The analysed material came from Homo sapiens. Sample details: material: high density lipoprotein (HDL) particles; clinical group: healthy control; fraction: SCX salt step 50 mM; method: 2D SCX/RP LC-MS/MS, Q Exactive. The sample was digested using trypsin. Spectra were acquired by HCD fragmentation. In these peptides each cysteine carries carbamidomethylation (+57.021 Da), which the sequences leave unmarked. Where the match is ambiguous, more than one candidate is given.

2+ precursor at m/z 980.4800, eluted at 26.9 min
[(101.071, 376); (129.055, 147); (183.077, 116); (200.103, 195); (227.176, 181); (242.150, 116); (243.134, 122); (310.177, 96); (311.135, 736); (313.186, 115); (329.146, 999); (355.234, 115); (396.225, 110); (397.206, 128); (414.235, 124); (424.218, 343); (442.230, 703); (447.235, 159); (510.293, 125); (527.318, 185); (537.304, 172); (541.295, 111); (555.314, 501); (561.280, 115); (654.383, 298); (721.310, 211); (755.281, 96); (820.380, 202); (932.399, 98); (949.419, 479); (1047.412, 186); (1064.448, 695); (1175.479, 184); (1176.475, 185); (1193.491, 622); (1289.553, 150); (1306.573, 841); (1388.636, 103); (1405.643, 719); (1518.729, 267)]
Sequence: EAQLLVIEN[+0.9840]EVCNHYK (99%)
Modified residues: deamidation on N9 | Molecular formula: C85H134N22O29S | Theoretical neutral mass: 1958.9408 Da | Mass error: +2.4 ppm | Explained intensity: 93% | From protein: Apolipoprotein(a) (LPA, P08519) | Residues: 1957-1972 | Organism: Homo sapiens | Measured neutral mass: 1958.945 Da | Order not fixed by the main ion series: E1-Q3, Y15-K16
Labelled peaks: 310.177 = y2 | 447.235 = y3 | 561.280 = y4 | 721.310 = y5 | 820.380 = y6 | 949.419 = y7 | 1064.448 = y8 | 1193.491 = y9 | 1306.573 = y10 | 1405.643 = y11 | 1518.729 = y12 | 329.146 = b3 | 442.230 = b4 | 555.314 = b5 | 654.383 = b6 | 932.399 = y7-NH3 | 1047.412 = y8-NH3 | 1175.479 = y9-H2O | 1289.553 = y10-NH3 | 183.077 = b2-H2O | 311.135 = b3-H2O | 424.218 = b4-H2O | 537.304 = b5-H2O | 414.235 = a4 | 527.318 = a5 | 200.103 = int(AQ) | 227.176 = int(LL) | 242.150 = int(QL) | 243.134 = int(IE) | 313.186 = int(AQL) | 355.234 = int(QLL) | 101.071 = Q immonium | 1176.475 = y9-H2O isotope